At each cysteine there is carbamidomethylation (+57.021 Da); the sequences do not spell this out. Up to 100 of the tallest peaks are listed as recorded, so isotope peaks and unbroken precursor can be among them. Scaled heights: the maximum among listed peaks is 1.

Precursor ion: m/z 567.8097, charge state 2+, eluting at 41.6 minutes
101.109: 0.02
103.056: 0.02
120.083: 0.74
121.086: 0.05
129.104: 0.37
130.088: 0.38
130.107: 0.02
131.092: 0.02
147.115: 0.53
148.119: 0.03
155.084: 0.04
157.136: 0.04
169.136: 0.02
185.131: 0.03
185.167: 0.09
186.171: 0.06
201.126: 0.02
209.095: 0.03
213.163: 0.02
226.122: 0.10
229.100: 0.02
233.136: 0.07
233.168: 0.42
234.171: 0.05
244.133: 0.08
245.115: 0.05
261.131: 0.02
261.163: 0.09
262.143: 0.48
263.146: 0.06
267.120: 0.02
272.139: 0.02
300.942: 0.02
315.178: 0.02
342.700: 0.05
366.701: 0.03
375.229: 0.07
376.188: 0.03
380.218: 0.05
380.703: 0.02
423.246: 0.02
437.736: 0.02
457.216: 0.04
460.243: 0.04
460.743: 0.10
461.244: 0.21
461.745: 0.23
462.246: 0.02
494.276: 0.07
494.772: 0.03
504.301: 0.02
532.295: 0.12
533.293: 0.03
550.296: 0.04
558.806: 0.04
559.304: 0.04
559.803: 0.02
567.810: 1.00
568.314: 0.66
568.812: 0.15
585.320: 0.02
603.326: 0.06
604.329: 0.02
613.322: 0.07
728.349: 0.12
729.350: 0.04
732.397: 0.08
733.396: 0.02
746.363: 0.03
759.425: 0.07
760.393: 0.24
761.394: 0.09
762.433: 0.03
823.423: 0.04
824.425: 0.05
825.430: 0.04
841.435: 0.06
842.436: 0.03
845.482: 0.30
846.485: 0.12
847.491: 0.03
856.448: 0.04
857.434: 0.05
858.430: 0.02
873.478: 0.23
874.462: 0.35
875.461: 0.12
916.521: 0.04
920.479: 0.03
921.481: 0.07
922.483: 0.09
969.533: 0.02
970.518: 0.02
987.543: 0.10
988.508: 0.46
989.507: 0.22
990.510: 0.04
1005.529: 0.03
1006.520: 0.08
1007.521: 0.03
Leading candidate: FLDRPMIDK
Chance of being right: 0.99
Formula: C51H83N13O14S
Precursor mass error: +12.8 ppm
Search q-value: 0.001
Protein match: DNA-directed RNA polymerase subunit beta (rpoB, A0AAW8RC42)
Residues: 317-325
Protein's organism: Carnobacterium divergens
Measured neutral mass: 1133.605 Da
Assignments: {"147.12": "y1+", "262.14": "y2+", "375.23": "y3+", "603.33": "y5+", "759.43": "y6+", "380.22": "y6++", "874.46": "y7+", "437.74": "y7++", "987.54": "y8+", "494.28": "y8++", "261.16": "b2+", "376.19": "b3+", "532.30": "b4+", "315.18": "b5++", "760.39": "b6+", "380.70": "b6++", "873.48": "b7+", "988.51": "b8+", "129.10": "y1-H2O+", "130.09": "y1-NH3+", "244.13": "y2-H2O+", "245.12": "y2-NH3+", "585.32": "y5-H2O+", "857.43": "y7-NH3+", "969.53": "y8-H2O+", "970.52": "y8-NH3+", "856.45": "b7-NH3+", "233.17": "a2+", "504.30": "a4+", "732.40": "a6+", "845.48": "a7+", "558.81": "precursor-H2O++", "567.81": "precursor++", "272.14": "internal-DR", "457.22": "internal-PMID", "101.11": "imm. K", "120.08": "imm. F", "121.09": "imm. F 13C", "130.11": "y1-H2O+ 13C", "131.09": "y1-NH3+ 13C", "148.12": "y1+ 13C", "234.17": "a2+ 13C", "263.15": "y2+ 13C", "559.30": "precursor-H2O++ 13C", "559.80": "precursor-H2O++ 13C2", "568.31": "precursor++ 13C", "568.81": "precursor++ 13C2", "604.33": "y5+ 13C", "733.40": "a6+ 13C", "761.39": "b6+ 13C", "846.49": "a7+ 13C", "847.49": "a7+ 13C2", "858.43": "y7-NH3+ 13C", "875.46": "y7+ 13C", "989.51": "b8+ 13C", "990.51": "b8+ 13C2"}

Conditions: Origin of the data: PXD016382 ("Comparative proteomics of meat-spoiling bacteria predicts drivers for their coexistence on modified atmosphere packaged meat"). Digestion enzyme: trypsin. Mass spectrometer: Q Exactive HF-X. Fragmentation method: HCD.